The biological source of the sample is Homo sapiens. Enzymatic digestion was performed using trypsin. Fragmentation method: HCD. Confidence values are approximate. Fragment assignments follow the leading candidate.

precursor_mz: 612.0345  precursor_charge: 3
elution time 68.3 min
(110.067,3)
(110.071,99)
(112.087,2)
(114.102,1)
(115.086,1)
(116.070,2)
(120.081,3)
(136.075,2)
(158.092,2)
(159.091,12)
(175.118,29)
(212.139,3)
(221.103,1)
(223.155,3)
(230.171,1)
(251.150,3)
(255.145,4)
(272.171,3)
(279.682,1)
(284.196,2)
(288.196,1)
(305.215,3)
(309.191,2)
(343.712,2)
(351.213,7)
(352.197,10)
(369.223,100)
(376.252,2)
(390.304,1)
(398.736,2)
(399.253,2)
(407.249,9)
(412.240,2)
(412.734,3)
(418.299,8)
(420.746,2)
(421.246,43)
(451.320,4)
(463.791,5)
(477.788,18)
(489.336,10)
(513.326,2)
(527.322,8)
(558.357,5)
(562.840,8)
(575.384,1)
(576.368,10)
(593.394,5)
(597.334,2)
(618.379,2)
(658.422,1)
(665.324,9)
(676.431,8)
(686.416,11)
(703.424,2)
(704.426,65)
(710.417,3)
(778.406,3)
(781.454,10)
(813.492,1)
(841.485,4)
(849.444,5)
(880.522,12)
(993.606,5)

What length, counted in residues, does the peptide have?
14 residues.

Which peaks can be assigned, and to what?
175.118: y1, 272.171: y2, 369.223: y3, 597.334: y5, 710.417: y6, 781.454: y7, 880.522: y8, 993.606: y9, 418.299: b1, 489.336: b2, 576.368: b3, 704.426: b4, 841.485: b5, 421.246: b5^2+, 477.788: b6^2+, 527.322: b7^2+, 562.840: b8^2+, 158.092: y1-17, 255.145: y2-17, 351.213: y3-18, 352.197: y3-17, 558.357: b3-18, 686.416: b4-18, 412.240: b5-18^2+, 412.734: b5-17^2+, 390.304: a1, 676.431: a4, 813.492: a5, 223.155: int HL-28, 251.150: int HL, 284.196: int LVA, 110.071: H immonium, 112.087: R-17 immonium, 305.215: intact tag

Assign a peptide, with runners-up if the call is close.
[+304.2071]-LASQHLVAILDPPR
Reliability: 99%

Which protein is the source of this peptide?
tRNA (uracil-5-)-methyltransferase homolog A (TRMT2A, Q8IZ69), residues 500 to 513.

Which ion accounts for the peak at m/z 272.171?
The identity of the m/z 272.171 peak is y2: the last 2 residues (PR), charge 1+.

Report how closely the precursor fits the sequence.
Using the theoretical m/z of 612.0338, one obtains an error of +1.1 ppm.